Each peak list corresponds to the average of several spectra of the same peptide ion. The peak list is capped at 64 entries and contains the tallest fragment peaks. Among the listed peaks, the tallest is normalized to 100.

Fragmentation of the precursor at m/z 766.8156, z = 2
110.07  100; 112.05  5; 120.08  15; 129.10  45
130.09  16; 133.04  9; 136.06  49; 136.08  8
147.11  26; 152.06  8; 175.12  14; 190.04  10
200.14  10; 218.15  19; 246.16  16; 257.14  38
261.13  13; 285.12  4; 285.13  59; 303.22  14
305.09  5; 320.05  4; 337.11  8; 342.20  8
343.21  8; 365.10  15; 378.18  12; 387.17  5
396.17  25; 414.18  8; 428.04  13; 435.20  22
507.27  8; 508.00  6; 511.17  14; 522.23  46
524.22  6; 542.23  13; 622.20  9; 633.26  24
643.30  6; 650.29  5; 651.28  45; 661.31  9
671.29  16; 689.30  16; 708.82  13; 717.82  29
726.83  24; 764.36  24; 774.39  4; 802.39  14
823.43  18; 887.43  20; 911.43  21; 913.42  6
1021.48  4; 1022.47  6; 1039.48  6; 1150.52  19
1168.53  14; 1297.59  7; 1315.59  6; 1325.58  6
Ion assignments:
147.11  y1 +K
218.15  y2 +A
378.18  y3 +C(cam)
435.20  y4 +G
522.23  y5 +S
651.28  y6 +E
764.36  y7 +I
911.43  y8 +F
1039.48  y9 +Q
1168.53  y10 +E
1315.59  y11 +F
365.10  b2 +H(ph)F
622.20  b4 +EQ
129.10  y1-H2O
130.09  y1-NH3
200.14  y2-H2O
633.26  y6-H2O
1021.48  y9-H2O
1022.47  y9-NH3
1150.52  y10-H2O
1297.59  y11-H2O
190.04  a1
337.11  a2
717.82  precursor-H3PO4++
305.09  int(SGC(cam))
110.07  imm(H)
120.08  imm(F)
133.04  imm(C(cam))
Top hit: H(ph)FEQFIESGC(cam)AK [high]
Share of listed intensity explained: 53%
From protein: Bifunctional chorismate mutase/prephenate dehydratase (pheA, P0A9J8)
Location: 127-138
Protein's organism: Escherichia coli

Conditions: The sample was obtained from Escherichia coli. Tandem mass spectra were obtained by HCD.